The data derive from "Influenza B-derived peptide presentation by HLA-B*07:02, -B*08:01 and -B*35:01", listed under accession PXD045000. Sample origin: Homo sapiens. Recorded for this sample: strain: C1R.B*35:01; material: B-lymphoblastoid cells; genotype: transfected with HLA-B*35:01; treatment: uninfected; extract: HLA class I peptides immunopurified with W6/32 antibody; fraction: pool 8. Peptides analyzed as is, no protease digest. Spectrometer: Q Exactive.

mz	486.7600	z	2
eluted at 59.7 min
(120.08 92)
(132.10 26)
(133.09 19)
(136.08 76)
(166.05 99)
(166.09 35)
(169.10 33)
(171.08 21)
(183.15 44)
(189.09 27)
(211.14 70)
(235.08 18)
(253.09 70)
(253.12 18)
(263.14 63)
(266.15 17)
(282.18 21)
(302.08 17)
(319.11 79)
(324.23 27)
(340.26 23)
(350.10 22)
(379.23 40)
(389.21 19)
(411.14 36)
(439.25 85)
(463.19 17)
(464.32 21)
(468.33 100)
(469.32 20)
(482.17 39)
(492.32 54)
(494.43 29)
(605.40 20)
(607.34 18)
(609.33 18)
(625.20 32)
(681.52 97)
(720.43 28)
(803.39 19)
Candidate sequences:
- LPAPLLDSM[Oxidation] | very strong
Modifications: oxidation on M9; Formula: C43H73N9O14S; Precursor error: +5.8 ppm; Matched intensity: 43%; Backbone bonds with an ion: 7 of 8; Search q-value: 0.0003
Peak labels: 166.05 y1 | 253.09 y2 | 211.14 b2 | 282.18 b3 | 379.23 b4 | 492.32 b5 | 605.40 b6 | 720.43 b7 | 189.09 y2-CH4SO | 235.08 y2-H2O | 350.10 y3-H2O | 463.19 y4-H2O | 183.15 a2 | 464.32 a5 | 266.15 internal PAP | 324.23 internal PLL | 439.25 internal PLLD | 607.34 internal PAPLLD